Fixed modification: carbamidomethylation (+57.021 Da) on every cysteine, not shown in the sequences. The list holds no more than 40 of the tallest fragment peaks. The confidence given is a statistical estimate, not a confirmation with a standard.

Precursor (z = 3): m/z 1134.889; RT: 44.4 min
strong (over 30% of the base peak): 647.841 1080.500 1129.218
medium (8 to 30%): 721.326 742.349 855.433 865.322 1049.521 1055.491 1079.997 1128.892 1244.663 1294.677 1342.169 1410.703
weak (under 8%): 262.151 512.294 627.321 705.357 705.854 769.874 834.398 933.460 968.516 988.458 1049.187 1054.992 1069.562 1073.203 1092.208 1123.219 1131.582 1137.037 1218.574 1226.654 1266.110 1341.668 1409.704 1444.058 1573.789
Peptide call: EGAPTQHPLSLLPSGSYEEDPQTILDDHLSR
ID confidence: strong
PTMs: none
Chemical formula: C147H228N40O53
Calculated mass: 3401.6375 Da
Share of listed intensity explained: 81%
Stretches of unproven order: E1-A3, P4-H7, P8-L11, P13-Y17, P21-Q22, H28-L29, S30-R31
Assigned peaks: 262.151: y2; 512.294: y4; 627.321: y5; 647.841: y11^2+; 705.357: y12^2+; 705.854: y12^2+ isotope; 721.326: b7; 742.349: y6; 769.874: y13^2+; 834.398: y14^2+; 855.433: y7; 968.516: y8; 1049.187: y28^3+; 1054.992: b20^2+; 1055.491: b20^2+ isotope; 1069.562: y9; 1079.997: y19^2+; 1080.500: y19^2+ isotope; 1128.892: p-18^3+; 1129.218: p-17^3+; 1131.582: b11; 1226.654: b12-18; 1244.663: b12; 1266.110: b24-17^2+; 1294.677: y11; 1341.668: y24^2+; 1409.704: y12

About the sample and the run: Experimental condition: run type: standard. The data were collected using HCD fragmentation. Origin: chemical peptide synthesis.